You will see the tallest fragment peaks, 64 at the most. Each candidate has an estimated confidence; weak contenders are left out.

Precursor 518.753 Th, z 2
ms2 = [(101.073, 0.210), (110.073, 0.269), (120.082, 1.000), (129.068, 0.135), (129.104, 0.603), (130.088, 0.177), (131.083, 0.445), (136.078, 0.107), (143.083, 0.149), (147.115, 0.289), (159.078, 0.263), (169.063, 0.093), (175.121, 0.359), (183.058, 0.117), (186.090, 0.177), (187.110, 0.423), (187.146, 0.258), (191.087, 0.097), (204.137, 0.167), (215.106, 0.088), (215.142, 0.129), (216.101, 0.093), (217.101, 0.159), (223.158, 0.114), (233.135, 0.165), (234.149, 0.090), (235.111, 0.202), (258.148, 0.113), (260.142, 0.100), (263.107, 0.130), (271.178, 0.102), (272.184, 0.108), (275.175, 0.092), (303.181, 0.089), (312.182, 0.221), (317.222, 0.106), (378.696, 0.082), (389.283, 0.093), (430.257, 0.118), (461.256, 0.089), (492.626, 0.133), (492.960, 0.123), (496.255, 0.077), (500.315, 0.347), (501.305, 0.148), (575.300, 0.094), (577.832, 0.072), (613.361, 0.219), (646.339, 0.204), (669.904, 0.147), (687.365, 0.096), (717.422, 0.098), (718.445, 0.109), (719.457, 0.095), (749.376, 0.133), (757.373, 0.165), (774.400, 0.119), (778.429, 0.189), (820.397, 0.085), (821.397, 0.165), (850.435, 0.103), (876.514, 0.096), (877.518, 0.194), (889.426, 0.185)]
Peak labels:
y1 +K 147.115
y2 +Q 275.175
y3 +W 461.256
y4 +N 575.300
y5 +A 646.339
y6 +Q 774.400
y7 +D 889.426
b2 +FD 263.107
y1-H2O 129.104
y1-NH3 130.088
y2-NH3 258.148
y6-NH3 757.373
a2 235.111
immonium Q 101.073
immonium F 120.082
Putative IDs:
* FDQANWQK | 99%
Formula: C47H65N13O14
Calculated mass: 1035.4774 Da
Share of listed intensity explained: 33%
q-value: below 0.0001
Protein match: ATP-dependent helicase/nuclease subunit A (addA, A0A9Q3SWN8)
Residues: 333-340
Organism: Leuconostoc gasicomitatum
Precursor neutral mass: 1035.491 Da
Residues whose order the peaks leave open: none

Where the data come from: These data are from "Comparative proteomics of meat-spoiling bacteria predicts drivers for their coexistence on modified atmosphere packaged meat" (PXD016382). Sample conditions: material: bacterial cells; medium: meat simulation medium; time: exponential growth phase. Proteins were subjected to digestion with trypsin. Run on Q Exactive HF-X, fragmented with HCD.